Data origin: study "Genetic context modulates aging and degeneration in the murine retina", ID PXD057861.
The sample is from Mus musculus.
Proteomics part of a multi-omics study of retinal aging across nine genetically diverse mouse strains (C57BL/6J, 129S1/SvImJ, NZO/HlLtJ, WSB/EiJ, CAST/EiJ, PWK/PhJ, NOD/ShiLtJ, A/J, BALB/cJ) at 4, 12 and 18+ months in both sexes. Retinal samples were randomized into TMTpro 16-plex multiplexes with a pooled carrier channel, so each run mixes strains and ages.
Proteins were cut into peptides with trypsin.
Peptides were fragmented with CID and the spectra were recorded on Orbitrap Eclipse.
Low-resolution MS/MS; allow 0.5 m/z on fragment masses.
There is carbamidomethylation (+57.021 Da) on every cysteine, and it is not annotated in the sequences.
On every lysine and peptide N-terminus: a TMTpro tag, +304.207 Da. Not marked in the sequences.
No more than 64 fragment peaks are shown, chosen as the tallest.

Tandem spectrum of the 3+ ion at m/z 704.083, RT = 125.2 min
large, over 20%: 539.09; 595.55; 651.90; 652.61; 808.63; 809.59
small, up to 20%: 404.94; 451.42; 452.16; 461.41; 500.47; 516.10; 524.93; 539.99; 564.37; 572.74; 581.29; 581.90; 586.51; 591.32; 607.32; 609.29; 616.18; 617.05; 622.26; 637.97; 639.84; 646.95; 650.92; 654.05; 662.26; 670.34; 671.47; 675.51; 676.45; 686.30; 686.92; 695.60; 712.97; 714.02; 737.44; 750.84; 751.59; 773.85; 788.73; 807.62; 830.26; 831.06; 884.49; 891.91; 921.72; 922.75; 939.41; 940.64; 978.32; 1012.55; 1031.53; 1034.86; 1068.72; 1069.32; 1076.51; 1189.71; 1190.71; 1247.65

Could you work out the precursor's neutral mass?
That works out to 2109.227 Da: (m/z − 1.00728) × 3.

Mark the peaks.
- y1, 451.42
- y2, 564.37
- y4, 808.63
- y5, 921.72
- y6, 1034.86
- b6 2+, 539.09
- b7, 1189.71
- b7 2+, 595.55
- b8 2+, 651.90
- y4 iso1, 809.59
- y5 iso1, 922.75
- b7 iso1, 1190.71

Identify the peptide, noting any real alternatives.
#1 EWFTAHIIPFLK - 99%